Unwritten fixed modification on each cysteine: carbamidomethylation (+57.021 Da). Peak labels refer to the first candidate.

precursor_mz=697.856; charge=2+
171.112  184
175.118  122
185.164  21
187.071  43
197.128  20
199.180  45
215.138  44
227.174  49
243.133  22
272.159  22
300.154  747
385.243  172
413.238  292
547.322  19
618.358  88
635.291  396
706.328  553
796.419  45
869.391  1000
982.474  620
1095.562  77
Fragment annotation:
ion	m/z
b2	171.112
y1	175.118
int(GE)	187.071
int(IL-CO)	199.180
int(EI-CO)	215.138
int(IL)	227.174
int(EI)	243.133
a3	272.159
b3	300.154
a4	385.243
b4	413.238
y6	635.291
y7	706.328
y8	869.391
y9	982.474
y10	1095.562
Plausible peptides:
1. LGEILYAGCGVSR (very strong, 99%)
Formula: C60H99N17O19S; Bonds covered: 7 of 12; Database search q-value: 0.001; Precursor neutral mass: 1393.697 Da

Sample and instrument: Enzymatic digestion was performed using trypsin. Source instrument: Q Exactive.